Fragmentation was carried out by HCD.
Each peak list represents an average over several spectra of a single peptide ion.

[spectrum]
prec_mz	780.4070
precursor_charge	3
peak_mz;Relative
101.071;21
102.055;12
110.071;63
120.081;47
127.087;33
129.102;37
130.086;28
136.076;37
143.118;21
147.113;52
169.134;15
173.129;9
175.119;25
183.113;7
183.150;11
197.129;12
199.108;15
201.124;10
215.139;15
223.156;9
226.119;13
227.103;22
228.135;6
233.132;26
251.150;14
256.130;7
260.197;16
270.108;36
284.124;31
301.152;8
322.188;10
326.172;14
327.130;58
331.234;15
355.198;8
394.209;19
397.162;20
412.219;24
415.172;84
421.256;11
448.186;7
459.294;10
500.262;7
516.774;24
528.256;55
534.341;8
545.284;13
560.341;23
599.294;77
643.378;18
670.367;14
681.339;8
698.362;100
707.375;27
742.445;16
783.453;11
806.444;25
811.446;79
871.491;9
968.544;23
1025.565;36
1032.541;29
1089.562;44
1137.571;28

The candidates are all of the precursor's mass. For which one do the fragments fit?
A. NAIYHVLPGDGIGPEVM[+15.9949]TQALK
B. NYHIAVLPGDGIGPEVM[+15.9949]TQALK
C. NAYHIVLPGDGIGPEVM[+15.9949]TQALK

Candidate B: NYHIAVLPGDGIGPEVM[+15.9949]TQALK. b and y ions matched: 15 for A, 17 for B and 15 for C.

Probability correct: 99%
Ion assignments: 101.071 is Q immonium | 102.055 is E immonium | 110.071 is H immonium | 129.102 is y1-H2O | 130.086 is y1-NH3 | 136.076 is Y immonium | 147.113 is y1 | 199.108 is internal PE-CO | 223.156 is internal HI-CO | 227.103 is internal PE | 228.135 is internal GIG | 251.150 is internal HI | 260.197 is y2 | 270.108 is internal PGD | 284.124 is internal GPE | 301.152 is internal TQA | 322.188 is internal HIA | 326.172 is internal PEV | 327.130 is internal PGDG | 331.234 is y3 | 397.162 is b3-H2O | 415.172 is b3 | 421.256 is internal HIAV | 448.186 is internal M[+15.9949]TQA | 459.294 is y4 | 500.262 is a4 | 516.774 is y9(2+) | 528.256 is b4 | 545.284 is y10(2+) | 560.341 is y5 | 599.294 is b5 | 643.378 is y6-CH4SO | 670.367 is a6 | 681.339 is b6-NH3 | 698.362 is b6 | 707.375 is y6 | 742.445 is y7-CH4SO | 783.453 is a7 | 806.444 is y7 | 811.446 is b7 | 871.491 is y8-CH4SO | 968.544 is y9-CH4SO | 1025.565 is y10-CH4SO | 1032.541 is y9 | 1089.562 is y10 | 1137.571 is b11